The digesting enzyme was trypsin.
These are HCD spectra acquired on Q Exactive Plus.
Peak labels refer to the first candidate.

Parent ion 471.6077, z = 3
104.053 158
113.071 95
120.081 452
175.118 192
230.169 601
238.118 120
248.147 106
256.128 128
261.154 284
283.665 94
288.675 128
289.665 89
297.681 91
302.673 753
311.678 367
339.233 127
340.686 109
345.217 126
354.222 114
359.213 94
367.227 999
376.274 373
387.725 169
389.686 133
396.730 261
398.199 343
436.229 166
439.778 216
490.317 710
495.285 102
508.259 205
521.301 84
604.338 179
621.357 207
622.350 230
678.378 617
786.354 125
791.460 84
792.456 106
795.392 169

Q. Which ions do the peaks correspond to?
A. {"367.227": "b1", "302.673": "b4-H2O^2+", "490.317": "y2", "678.378": "y4", "230.169": "intact tag", "376.274": "y1", "311.678": "b4^2+", "261.154": "b3^2+", "396.730": "b6^2+", "622.350": "b4", "621.357": "y3", "604.338": "b4-H2O", "387.725": "b6-H2O^2+", "104.053": "imm M", "256.128": "internal PGT", "339.233": "a1", "238.118": "internal PGT-H2O", "792.456": "b6", "359.213": "b5-H2O^2+", "791.460": "y5", "521.301": "b3"}

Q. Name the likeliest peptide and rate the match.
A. (+229.16)-HPGTLGMNK(+229.16) (0.99)

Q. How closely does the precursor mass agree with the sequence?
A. Against the calculated m/z of 471.6077, the error is +0.1 ppm.